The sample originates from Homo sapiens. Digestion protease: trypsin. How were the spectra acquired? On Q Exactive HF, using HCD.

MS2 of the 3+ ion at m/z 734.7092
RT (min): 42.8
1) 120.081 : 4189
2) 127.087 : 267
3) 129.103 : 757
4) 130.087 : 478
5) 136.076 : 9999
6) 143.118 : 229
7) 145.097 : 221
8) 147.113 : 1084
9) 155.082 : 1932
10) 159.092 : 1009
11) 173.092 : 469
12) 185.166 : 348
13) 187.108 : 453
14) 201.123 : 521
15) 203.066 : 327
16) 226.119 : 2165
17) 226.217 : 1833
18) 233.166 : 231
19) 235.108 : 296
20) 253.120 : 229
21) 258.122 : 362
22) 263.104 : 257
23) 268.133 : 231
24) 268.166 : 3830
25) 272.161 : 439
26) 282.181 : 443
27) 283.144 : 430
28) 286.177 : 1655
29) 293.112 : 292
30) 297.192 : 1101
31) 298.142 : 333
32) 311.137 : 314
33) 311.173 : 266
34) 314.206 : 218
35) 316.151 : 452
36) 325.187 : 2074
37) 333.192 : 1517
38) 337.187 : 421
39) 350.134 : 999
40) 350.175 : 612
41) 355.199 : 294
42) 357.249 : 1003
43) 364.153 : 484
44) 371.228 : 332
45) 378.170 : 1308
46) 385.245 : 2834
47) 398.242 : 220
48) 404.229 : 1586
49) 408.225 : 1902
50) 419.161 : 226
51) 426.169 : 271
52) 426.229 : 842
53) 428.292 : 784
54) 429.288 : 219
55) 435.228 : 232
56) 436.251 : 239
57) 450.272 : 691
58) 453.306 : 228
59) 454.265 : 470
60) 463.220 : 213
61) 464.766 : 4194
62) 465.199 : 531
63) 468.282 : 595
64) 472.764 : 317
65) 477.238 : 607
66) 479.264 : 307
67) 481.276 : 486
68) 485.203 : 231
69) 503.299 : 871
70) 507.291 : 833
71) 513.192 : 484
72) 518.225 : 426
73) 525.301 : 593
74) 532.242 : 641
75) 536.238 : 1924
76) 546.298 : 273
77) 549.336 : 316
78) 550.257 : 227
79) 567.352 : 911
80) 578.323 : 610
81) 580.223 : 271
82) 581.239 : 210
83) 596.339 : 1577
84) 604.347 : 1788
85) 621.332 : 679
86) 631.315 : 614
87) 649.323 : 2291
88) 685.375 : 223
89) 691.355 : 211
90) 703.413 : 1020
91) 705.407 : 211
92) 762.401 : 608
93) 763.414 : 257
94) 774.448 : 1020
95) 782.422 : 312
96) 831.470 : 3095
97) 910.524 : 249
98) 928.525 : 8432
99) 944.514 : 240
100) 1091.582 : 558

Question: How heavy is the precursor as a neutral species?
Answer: That works out to 2201.106 Da: (m/z − 1.00728) × 3.

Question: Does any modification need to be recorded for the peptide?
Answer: Yes: trioxidation on C5.

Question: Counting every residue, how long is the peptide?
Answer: A total of 20 residues.

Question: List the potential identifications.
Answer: ATLVC[Trioxidation]LISDFYPGAVTVAWK
ID confidence: 90%
Close rivals: -

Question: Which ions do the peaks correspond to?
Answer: {"Y immonium": 136.08, "y9": 928.53, "y9 2+": 464.77, "F immonium": 120.08, "b3-H2O": 268.17, "y8": 831.47, "b4": 385.25, "b6": 649.32, "internal PGA": 226.12, "internal PGAV": 325.19, "b2-H2O": 155.08, "b5": 536.24, "y5": 604.35, "b3": 286.18, "y3": 404.23, "y2": 333.19, "internal C[Trioxidation]LI": 378.17, "y1": 147.11, "y6": 703.41, "y7": 774.45, "W immonium": 159.09, "a4": 357.25, "internal SDF": 350.13, "y4": 503.30, "y1-H2O": 129.10, "a6": 621.33, "b6-H2O": 631.32, "b7": 762.40, "internal LVC[Trioxidation]L": 477.24, "internal PGAVTV": 525.30, "y10": 1091.58, "internal TLVC[Trioxidation]": 465.20, "internal IS": 201.12, "internal LVC[Trioxidation]": 364.15, "y1-NH3": 130.09, "b2": 173.09, "internal ISD": 316.15, "internal AVT": 272.16, "internal FY-CO": 283.14, "b5-H2O": 518.23, "internal AW": 258.12, "internal ISD-H2O": 298.14, "internal AVTV": 371.23, "internal SD": 203.07, "internal FY": 311.14, "internal DF-CO": 235.11, "y10 2+": 546.30, "internal DFY": 426.17, "internal DF": 263.10, "a2": 145.10, "internal TLV": 314.21, "internal ISDF": 463.22}

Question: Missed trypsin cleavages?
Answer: No site was missed.

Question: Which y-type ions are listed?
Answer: y1, y2, y3, y4, y5, y6, y7, y8, y9 and y10.

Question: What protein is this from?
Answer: Immunoglobulin lambda-1 light chain (P0DOX8), residues 134 to 153; the same sequence is also encoded elsewhere (other genes: 4).

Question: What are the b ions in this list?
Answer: b2, b3, b4, b5, b6 and b7.